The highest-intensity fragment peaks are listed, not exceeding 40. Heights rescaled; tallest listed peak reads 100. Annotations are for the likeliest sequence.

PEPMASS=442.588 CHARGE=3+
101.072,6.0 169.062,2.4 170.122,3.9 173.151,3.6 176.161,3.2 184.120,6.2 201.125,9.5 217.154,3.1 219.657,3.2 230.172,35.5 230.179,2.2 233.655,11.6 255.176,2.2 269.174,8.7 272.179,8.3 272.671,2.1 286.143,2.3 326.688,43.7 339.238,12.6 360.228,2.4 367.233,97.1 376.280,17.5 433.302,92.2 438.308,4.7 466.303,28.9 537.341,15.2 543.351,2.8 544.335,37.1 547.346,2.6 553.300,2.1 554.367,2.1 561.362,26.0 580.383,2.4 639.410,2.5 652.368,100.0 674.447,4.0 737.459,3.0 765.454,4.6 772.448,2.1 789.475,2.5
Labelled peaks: y(1) +K[+229.1629] (376.280), y(2) +G (433.302), y(2)^2+ (217.154), y(4) +GG (547.346), b(1) +[+229.1629]-H (367.233), b(1)^2+ (184.120), a(1) (339.238), tag ion (230.172)
Sequence: [+229.1629]-HWEPGGGK[+229.1629]
Assignment confidence: 98%
Modified residues: a TMT 6/10/11-plex tag on the N-terminus and a TMT 6/10/11-plex tag on K8
Molecular formula: C55[13C]8H94N14[15N]2O15
Bond coverage: 4 of 7
Species: Desulfitobacterium hafniense
Neutral mass: 1324.742 Da

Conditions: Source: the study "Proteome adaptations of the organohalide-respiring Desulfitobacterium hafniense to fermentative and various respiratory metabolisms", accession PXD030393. Sampled organism(s): Desulfitobacterium hafniense DCB-2. Cleavage enzyme: trypsin. Spectra were acquired by HCD fragmentation; the instrument was Orbitrap Fusion Lumos.